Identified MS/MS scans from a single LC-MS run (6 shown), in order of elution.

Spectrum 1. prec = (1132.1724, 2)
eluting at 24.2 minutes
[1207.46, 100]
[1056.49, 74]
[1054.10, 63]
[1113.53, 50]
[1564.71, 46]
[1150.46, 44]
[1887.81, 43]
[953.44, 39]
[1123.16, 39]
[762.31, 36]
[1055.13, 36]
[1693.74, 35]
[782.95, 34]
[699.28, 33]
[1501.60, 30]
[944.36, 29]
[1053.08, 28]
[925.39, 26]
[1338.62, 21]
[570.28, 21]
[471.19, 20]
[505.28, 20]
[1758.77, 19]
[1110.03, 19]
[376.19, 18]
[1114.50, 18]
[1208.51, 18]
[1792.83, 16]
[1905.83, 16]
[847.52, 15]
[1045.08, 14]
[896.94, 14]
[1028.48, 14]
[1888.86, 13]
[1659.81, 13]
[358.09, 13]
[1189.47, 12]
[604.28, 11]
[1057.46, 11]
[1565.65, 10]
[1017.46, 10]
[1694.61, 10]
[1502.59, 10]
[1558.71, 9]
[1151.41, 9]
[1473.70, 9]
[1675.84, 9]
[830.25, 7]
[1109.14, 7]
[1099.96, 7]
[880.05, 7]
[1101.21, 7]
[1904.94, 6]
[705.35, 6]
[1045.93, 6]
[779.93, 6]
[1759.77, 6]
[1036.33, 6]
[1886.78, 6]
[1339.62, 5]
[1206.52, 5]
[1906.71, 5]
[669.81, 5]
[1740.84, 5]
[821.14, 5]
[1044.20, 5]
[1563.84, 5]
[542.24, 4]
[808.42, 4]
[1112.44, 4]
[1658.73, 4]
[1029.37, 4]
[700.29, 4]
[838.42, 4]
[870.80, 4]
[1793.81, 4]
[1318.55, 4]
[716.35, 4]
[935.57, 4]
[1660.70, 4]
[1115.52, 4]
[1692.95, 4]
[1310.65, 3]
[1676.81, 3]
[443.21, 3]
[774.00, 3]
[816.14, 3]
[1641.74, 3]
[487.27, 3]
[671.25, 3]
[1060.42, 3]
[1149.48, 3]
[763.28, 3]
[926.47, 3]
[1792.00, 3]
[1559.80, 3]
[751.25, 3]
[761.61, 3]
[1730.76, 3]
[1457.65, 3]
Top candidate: [TMT6plex]-QLVEK[TMT6plex]GPQYGTVEK[TMT6plex] 0.99
Molecular formula: C94[13C]12H174N21[15N]3O29 | Calculated mass: 2262.3192 Da | Intensity explained: 76% | Backbone bonds with an ion: 12 of 13 | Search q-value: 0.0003 | Residues the ladder does not order: P7-Q8
Fragment annotation: y1 at 376.19 | y2 at 505.28 | y4 at 705.35 | y5 at 762.31 | y6 at 925.39 | y8 at 1150.46 | y9 at 1207.46 | y10 at 1564.71 | y10^2 at 782.95 | y11 at 1693.74 | y11^2 at 847.52 | y12 at 1792.83 | y12^2 at 896.94 | y13 at 1905.83 | y13^2 at 953.44 | b1 at 358.09 | b2 at 471.19 | b3 at 570.28 | b4 at 699.28 | b5 at 1056.49 | b6 at 1113.53 | b8 at 1338.62 | b9 at 1501.60 | b10 at 1558.71 | b11 at 1659.81 | b12 at 1758.77 | b13 at 1887.81 | y7-NH3 at 1036.33 | y9-H2O at 1189.47 | y11-H2O at 1675.84 | b11-H2O at 1641.74 | b12-H2O at 1740.84 | a2 at 443.21 | a3 at 542.24 | a4 at 671.25 | a5 at 1028.48 | a8 at 1310.65 | a9 at 1473.70 | y3 or y9^2 at 604.28 | b13^2 or y13-H2O^2 at 944.36 | prec-H2O^2 at 1123.16 | b4 M+1 at 700.29 | y5 M+1 at 763.28 | y6 M+1 at 926.47 | b5 M+1 at 1057.46 | b6 M+1 at 1114.50 | y8 M+1 at 1151.41 | y9 M+1 at 1208.51 | b8 M+1 at 1339.62 | b9 M+1 at 1502.59 | b10 M+1 at 1559.80 | y10 M+1 at 1565.65 | b11 M+1 at 1660.70 | y11 M+1 at 1694.61 | b12 M+1 at 1759.77 | y12 M+1 at 1793.81 | y13 M+1 at 1906.71

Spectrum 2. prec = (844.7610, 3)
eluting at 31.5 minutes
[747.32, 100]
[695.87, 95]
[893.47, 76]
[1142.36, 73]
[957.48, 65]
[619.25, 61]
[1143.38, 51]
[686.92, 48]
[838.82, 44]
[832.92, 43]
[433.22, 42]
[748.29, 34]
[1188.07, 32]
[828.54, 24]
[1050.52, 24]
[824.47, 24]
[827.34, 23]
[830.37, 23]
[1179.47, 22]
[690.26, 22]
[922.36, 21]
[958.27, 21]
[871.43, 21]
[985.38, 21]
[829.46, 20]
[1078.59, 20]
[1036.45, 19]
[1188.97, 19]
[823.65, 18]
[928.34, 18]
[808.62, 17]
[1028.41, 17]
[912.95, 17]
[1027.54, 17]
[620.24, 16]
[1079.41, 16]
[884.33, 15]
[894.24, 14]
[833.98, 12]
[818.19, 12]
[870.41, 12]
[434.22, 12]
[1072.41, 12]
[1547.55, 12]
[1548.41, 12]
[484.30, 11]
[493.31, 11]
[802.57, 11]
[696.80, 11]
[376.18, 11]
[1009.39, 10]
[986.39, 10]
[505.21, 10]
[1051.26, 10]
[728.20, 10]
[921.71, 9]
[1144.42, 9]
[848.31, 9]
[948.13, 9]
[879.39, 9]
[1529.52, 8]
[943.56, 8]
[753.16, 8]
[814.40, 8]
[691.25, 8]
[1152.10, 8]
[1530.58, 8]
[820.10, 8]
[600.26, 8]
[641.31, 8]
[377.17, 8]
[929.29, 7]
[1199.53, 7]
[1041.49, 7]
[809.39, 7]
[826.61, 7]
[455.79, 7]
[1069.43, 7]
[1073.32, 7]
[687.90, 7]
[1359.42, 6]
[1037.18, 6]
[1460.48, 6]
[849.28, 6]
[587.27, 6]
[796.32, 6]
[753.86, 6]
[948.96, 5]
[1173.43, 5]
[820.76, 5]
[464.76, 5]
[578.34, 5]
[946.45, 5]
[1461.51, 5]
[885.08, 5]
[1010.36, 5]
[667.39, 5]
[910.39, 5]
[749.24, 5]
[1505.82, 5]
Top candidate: [TMT6plex]-FTYSVTVDGC[Carbamidomethyl]TSHTGAWGK[TMT6plex] 0.99
Molecular formula: C107[13C]8H172N26[15N]2O34S | Calculated mass: 2531.2521 Da | Intensity explained: 68% | Backbone bonds with an ion: 18 of 18 | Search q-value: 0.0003 | Residues the ladder does not order: none
Fragment annotation: y1 at 376.18 | y2 at 433.22 | y3 at 619.25 | y4 at 690.26 | y5 at 747.32 | y6 at 848.31 | y7 at 985.38 | y7^2 at 493.31 | y8 at 1072.41 | y9 at 1173.43 | y9^2 at 587.27 | y10^2 at 667.39 | y11^2 at 695.87 | y12^2 at 753.16 | y16^2 at 946.45 | y17^2 at 1028.41 | y18^2 at 1078.59 | b1 at 377.17 | b3 at 641.31 | b4 at 728.20 | b5 at 827.34 | b6 at 928.34 | b7 at 1027.54 | b8 at 1142.36 | b9 at 1199.53 | b9^2 at 600.26 | b10 at 1359.42 | b11 at 1460.48 | b12 at 1547.55 | b14^2 at 893.47 | b15^2 at 922.36 | b16^2 at 957.48 | b17^2 at 1050.52 | y6-H2O at 830.37 | y9-H2O^2 at 578.34 | y11-H2O^2 at 686.92 | y18-H2O^2 at 1069.43 | b6-H2O at 910.39 | b7-H2O at 1009.39 | b14-H2O^2 at 884.33 | b15-H2O^2 at 912.95 | b17-H2O^2 at 1041.49 | prec-H2O^3 at 838.82 | y2 M+1 at 434.22 | y3 M+1 at 620.24 | y4 M+1 at 691.25 | y5 M+1 at 748.29 | y6 M+1 at 849.28 | b6 M+1 at 929.29 | y7 M+1 at 986.39 | b7-H2O M+1 at 1010.36 | y8 M+1 at 1073.32 | b8 M+1 at 1143.38 | b11 M+1 at 1461.51 | b12 M+1 at 1548.41

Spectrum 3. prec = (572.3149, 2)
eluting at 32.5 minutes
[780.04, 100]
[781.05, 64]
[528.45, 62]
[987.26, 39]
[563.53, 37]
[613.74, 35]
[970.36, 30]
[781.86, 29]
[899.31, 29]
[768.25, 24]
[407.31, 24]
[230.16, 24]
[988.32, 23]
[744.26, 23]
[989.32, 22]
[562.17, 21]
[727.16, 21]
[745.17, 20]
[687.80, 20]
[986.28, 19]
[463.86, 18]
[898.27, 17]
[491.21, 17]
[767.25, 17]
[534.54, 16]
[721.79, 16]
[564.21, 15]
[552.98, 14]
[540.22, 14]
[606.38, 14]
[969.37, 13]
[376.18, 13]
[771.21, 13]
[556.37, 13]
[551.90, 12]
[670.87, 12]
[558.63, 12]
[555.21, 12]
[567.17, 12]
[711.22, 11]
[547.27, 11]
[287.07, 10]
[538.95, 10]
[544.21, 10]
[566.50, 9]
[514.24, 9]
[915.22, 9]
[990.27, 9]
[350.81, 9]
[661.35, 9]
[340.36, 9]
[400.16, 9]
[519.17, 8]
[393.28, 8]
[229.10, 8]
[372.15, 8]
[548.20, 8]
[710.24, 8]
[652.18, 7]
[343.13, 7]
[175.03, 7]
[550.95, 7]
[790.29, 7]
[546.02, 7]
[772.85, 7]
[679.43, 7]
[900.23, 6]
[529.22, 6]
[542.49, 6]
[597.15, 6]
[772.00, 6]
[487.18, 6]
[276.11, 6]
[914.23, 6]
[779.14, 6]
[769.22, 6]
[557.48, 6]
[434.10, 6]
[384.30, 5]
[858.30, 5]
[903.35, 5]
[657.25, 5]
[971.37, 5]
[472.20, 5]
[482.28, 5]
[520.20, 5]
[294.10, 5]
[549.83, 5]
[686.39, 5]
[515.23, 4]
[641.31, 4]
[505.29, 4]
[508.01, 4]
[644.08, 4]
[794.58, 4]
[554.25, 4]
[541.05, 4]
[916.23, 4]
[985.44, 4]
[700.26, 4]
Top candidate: [TMT6plex]-GIFYGMAR 0.90
Molecular formula: C50[13C]4H83N12[15N]O12S | Calculated mass: 1142.6109 Da | Intensity explained: 15% | Backbone bonds with an ion: 7 of 7 | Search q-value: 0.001 | Residues the ladder does not order: none
Fragment annotation: y1 at 175.03 | y4 at 434.10 | y5 at 597.15 | y6 at 744.26 | b1 at 287.07 | b2 at 400.16 | b3 at 547.27 | b4 at 710.24 | b5 at 767.25 | b6 at 898.27 | b7 at 969.37 | y6-NH3 at 727.16 | a2 at 372.15 | a3 at 519.17 | prec-H2O^2 at 563.53

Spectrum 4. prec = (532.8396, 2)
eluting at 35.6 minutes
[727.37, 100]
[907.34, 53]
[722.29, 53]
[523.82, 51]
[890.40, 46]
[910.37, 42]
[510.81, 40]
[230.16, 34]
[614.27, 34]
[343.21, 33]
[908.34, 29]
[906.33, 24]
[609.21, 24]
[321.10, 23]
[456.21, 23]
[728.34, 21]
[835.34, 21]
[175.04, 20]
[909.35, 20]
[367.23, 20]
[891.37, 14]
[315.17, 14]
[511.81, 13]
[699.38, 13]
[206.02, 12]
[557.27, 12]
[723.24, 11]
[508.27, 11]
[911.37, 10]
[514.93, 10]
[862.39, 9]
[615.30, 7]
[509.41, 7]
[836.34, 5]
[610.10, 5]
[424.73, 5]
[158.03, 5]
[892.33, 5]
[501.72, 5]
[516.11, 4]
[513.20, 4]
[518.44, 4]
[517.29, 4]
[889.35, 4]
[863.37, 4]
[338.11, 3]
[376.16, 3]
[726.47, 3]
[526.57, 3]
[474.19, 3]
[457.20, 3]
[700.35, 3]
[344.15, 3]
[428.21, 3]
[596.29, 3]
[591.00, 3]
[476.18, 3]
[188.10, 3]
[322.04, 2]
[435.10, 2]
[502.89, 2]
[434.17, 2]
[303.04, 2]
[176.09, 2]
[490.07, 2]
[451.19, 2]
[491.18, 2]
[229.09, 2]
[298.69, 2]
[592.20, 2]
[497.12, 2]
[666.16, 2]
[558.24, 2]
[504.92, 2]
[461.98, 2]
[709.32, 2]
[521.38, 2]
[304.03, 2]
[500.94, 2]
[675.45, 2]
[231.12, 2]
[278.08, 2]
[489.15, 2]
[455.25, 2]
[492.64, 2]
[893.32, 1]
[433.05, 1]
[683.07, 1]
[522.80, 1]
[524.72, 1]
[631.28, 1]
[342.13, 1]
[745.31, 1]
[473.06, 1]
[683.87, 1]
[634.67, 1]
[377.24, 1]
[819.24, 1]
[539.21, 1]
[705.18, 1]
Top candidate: [TMT6plex]-LLTGLYR 0.98
Molecular formula: C47[13C]4H86N11[15N]O12 | Calculated mass: 1063.6593 Da | Intensity explained: 53% | Backbone bonds with an ion: 6 of 6 | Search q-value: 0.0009 | Residues the ladder does not order: none
Fragment annotation: y1 at 175.04 | y2 at 338.11 | y3 at 451.19 | y4 at 508.27 | y5 at 609.21 | y6 at 722.29 | b1 at 343.21 | b2 at 456.21 | b3 at 557.27 | b4 at 614.27 | b5 at 727.37 | b6 at 890.40 | y1-NH3 at 158.03 | y2-NH3 at 321.10 | y3-NH3 at 434.17 | b4-H2O at 596.29 | a1 at 315.17 | a2 at 428.21 | a5 at 699.38 | prec-H2O^2 at 523.82 | b2 M+1 at 457.20 | b3 M+1 at 558.24 | y5 M+1 at 610.10 | b4 M+1 at 615.30 | y6 M+1 at 723.24 | b5 M+1 at 728.34 | b6 M+1 at 891.37

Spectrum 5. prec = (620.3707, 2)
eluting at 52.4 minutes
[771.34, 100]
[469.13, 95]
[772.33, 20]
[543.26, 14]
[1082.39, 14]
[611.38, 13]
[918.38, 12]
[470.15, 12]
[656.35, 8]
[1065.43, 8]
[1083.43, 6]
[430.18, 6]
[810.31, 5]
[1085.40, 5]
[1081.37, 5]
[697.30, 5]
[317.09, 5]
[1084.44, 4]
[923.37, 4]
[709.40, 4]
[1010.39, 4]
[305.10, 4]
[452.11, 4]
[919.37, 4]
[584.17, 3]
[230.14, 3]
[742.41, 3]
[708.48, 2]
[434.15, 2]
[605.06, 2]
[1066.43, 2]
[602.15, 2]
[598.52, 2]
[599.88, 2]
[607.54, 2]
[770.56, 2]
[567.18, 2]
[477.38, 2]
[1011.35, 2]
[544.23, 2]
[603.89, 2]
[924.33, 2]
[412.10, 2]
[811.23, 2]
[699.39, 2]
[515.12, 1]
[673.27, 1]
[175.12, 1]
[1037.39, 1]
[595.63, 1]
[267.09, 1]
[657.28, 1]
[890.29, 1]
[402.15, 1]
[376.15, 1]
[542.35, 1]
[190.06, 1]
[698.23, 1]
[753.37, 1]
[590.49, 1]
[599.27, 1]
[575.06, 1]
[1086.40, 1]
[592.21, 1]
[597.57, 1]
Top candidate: [TMT6plex]-SLLIDFFR 0.99
Molecular formula: C57[13C]4H95N12[15N]O14 | Calculated mass: 1238.7226 Da | Intensity explained: 77% | Backbone bonds with an ion: 7 of 7 | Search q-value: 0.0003 | Residues the ladder does not order: none
Fragment annotation: y3 at 469.13 | y4 at 584.17 | y5 at 697.30 | y6 at 810.31 | y7 at 923.37 | b1 at 317.09 | b2 at 430.18 | b3 at 543.26 | b4 at 656.35 | b5 at 771.34 | b6 at 918.38 | b7 at 1065.43 | y2-NH3 at 305.10 | y3-NH3 at 452.11 | y4-NH3 at 567.18 | prec-H2O^2 at 611.38 | y3 M+1 at 470.15 | b3 M+1 at 544.23 | b4 M+1 at 657.28 | y5 M+1 at 698.23 | b5 M+1 at 772.33 | y6 M+1 at 811.23 | b6 M+1 at 919.37 | y7 M+1 at 924.33 | b7 M+1 at 1066.43

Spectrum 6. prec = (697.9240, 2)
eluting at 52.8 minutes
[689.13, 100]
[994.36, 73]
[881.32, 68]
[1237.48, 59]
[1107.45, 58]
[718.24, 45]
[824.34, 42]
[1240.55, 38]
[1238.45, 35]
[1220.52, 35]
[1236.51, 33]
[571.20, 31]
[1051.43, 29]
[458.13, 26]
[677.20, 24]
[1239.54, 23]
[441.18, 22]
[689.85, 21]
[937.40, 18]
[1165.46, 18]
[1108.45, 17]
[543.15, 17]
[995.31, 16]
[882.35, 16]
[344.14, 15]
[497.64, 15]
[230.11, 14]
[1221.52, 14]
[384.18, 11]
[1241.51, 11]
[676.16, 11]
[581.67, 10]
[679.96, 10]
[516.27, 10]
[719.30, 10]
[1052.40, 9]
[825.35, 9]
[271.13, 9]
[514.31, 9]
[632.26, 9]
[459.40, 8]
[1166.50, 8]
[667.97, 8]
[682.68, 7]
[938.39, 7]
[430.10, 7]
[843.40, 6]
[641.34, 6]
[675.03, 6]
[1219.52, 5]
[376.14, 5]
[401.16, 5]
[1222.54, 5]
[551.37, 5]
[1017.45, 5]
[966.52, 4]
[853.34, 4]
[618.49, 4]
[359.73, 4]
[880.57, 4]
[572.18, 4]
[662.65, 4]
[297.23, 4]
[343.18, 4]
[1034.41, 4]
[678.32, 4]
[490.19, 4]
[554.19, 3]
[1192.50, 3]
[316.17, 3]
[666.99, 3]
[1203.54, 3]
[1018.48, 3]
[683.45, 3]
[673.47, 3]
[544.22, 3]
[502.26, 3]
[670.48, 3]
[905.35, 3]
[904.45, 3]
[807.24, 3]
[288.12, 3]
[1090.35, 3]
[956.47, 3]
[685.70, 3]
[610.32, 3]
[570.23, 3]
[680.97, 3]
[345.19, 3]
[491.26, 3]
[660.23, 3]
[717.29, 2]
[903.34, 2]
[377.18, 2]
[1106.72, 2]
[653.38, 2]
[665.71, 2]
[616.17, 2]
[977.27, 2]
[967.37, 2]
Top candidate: [TMT6plex]-NNIFYILLR 0.99
Molecular formula: C64[13C]4H108N15[15N]O15 | Calculated mass: 1393.8285 Da | Intensity explained: 60% | Backbone bonds with an ion: 8 of 8 | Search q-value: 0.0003 | Residues the ladder does not order: none
Fragment annotation: y2 at 288.12 | y3 at 401.16 | y4 at 514.31 | y5 at 677.20 | y6 at 824.34 | y7 at 937.40 | y8 at 1051.43 | b1 at 344.14 | b2 at 458.13 | b3 at 571.20 | b4 at 718.24 | b5 at 881.32 | b6 at 994.36 | b7 at 1107.45 | b8 at 1220.52 | y3-NH3 at 384.18 | y5-NH3 at 660.23 | y8-NH3 at 1034.41 | b2-NH3 at 441.18 | b3-NH3 at 554.19 | b6-NH3 at 977.27 | b7-NH3 at 1090.35 | b8-NH3 at 1203.54 | a2 at 430.10 | a3 at 543.15 | a5 at 853.34 | prec-H2O^2 at 689.13 | b3 M+1 at 572.18 | y5 M+1 at 678.32 | b4 M+1 at 719.30 | y6 M+1 at 825.35 | b5 M+1 at 882.35 | y7 M+1 at 938.39 | b6 M+1 at 995.31 | y8 M+1 at 1052.40 | b7 M+1 at 1108.45 | b8 M+1 at 1221.52

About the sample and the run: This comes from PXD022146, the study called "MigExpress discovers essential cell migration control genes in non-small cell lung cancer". Taxon: Homo sapiens. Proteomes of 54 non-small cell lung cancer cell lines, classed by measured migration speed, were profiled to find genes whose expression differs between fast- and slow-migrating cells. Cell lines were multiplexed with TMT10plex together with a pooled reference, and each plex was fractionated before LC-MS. Urea lysis, in-solution tryptic digestion, SepPAK cleanup, TMT10plex labelling, trimodal mixed-mode fractionation into 32 fractions; DDA multi-notch MS3 on Orbitrap Fusion Lumos, 1 h gradient per fraction. Experimental condition: material: cultured cells (cell lysate); medium: RPMI with 10% FBS. Digestion of the proteins employed trypsin. Acquired on Orbitrap Fusion Lumos with CID. Fragment masses are of low resolution, good to about 0.5 m/z.